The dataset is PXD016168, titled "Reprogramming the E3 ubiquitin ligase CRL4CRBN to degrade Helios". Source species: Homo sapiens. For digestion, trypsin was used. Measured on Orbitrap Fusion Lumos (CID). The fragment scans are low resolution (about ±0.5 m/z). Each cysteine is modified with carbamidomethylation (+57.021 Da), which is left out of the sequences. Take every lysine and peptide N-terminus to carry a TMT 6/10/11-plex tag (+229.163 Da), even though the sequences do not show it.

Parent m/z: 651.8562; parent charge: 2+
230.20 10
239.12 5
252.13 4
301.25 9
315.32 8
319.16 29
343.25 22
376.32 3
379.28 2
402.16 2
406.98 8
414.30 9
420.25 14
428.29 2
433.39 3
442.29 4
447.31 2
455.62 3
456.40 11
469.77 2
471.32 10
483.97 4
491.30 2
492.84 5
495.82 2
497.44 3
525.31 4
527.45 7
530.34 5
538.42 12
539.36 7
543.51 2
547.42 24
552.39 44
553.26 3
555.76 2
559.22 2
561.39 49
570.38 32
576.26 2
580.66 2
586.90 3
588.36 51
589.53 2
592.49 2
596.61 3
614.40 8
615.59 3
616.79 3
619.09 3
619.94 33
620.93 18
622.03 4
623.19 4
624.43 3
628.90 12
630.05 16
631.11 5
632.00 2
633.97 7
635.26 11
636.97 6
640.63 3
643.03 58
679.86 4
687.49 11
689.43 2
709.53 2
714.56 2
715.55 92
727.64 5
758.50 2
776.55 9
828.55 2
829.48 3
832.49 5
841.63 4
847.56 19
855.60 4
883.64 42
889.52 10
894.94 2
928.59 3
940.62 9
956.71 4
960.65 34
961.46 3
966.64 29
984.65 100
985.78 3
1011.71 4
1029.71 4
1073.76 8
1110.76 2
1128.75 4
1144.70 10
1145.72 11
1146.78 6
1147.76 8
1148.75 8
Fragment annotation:
y2 +HY: 319.16
y3 +T: 420.25
y4 +A: 491.30
y5 +P: 588.36
y7 +PF: 832.49
y8 +G: 889.52
y9 +A: 960.65
b1 +L: 343.25
b2 +A: 414.30
b3 +G: 471.32
b5 +PF: 715.55
b7 +PA: 883.64
b8 +T: 984.65
b9^2+ +H: 561.39
y2-H2O: 301.25
b8-H2O: 966.64
a1: 315.32
a5: 687.49
a7: 855.60
parent-H2O^2+: 643.03
y5 M+1: 589.53
y9 M+1: 961.46
b8 M+1: 985.78
Matches: {"LAGPFPATHY": "99%"}
Modified residues: only the fixed ones
Elemental formula: C60[13C]4H92N13[15N]O15
Share of listed intensity explained: 54%
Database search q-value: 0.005
From protein: Serine/threonine-protein kinase N1 (PKN1, Q16512)
Position in protein: 304-313
Measured neutral mass: 1301.698 Da
Specificity: one end was not made by the enzyme
Residues the ladder does not order: P4-F5